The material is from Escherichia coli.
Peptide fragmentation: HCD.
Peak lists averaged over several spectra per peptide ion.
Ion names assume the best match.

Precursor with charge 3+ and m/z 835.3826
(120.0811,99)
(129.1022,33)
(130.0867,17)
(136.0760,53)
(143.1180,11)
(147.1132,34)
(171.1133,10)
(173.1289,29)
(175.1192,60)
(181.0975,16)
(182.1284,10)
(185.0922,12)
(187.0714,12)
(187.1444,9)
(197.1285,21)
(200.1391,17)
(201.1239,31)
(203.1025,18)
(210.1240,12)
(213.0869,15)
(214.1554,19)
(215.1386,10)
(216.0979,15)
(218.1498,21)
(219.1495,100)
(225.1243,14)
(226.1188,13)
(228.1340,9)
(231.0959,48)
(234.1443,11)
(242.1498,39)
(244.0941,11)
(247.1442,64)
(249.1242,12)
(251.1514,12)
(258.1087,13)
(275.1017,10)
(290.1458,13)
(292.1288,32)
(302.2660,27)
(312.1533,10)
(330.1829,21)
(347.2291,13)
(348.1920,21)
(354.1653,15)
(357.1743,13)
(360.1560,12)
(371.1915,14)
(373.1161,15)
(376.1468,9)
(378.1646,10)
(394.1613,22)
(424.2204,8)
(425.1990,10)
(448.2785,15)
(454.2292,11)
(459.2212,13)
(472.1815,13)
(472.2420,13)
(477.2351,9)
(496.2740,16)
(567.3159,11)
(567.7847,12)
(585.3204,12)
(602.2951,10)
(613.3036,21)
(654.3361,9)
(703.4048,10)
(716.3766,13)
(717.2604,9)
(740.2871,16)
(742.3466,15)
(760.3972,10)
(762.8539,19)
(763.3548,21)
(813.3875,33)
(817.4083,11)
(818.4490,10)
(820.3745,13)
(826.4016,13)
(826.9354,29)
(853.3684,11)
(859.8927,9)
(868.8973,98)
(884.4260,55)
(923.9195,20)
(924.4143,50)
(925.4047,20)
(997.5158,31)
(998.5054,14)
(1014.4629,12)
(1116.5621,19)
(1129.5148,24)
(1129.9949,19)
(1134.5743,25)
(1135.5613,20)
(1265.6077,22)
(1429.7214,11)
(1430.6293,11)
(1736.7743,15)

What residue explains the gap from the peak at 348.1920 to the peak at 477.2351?
The interval measures 129.0431 and matches glutamate (E), residue mass 129.0426.

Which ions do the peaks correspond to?
219.1495 -> a2, 120.0811 -> immonium F, 868.8973 -> y15++, 247.1442 -> b2, 175.1192 -> y1, 884.4260 -> y8, 136.0760 -> immonium Y, 924.4143 -> y16-NH3++, 231.0959 -> internal-TE, 813.3875 -> y7, 292.1288 -> internal-YQ, 997.5158 -> y9, 1134.5743 -> y10, 1129.5148 -> y19++, 394.1613 -> internal-TEY, 1265.6077 -> y11, 348.1920 -> b3, 613.3036 -> y5, 763.3548 -> y13++ iso1, 330.1829 -> b3-H2O, 923.9195 -> y16-H2O++, 1135.5613 -> y10 iso1, 1116.5621 -> y10-H2O, 762.8539 -> y13++, 203.1025 -> internal-TE-CO, 740.2871 -> internal-PDC(+57.02)VMH, 373.1161 -> internal-PDC(+57.02), 1736.7743 -> y15, 213.0869 -> internal-PD, 742.3466 -> y6, 998.5054 -> y9 iso1, 226.1188 -> internal-QP, 472.1815 -> internal-PDC(+57.02)V, 820.3745 -> y14++, 459.2212 -> b4-H2O, 290.1458 -> y2, 1014.4629 -> y17++, 185.0922 -> internal-PD-CO, 249.1242 -> internal-FT, 360.1560 -> internal-FTE-H2O, 567.7847 -> y10++, 251.1514 -> internal-HL, 378.1646 -> internal-FTE, 859.8927 -> y15-H2O++, 477.2351 -> b4, 376.1468 -> internal-TEY-H2O

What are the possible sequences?
1. VFTEYQPDC(+57.02)VMHLAAESHVDR (prob. 99%)

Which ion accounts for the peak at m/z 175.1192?
mz=175.1192; ion=y1; description=the last residue (R), charge 1+

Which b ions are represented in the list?
b2, b3 and b4.

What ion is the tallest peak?
You are looking at a2 at m/z 219.1495, which corresponds to the first 2 residues (VF), charge 1+, minus CO.

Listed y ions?
y1, y2, y5, y6, y7, y8, y9, y10, y11, y13, y14, y15, y17 and y19.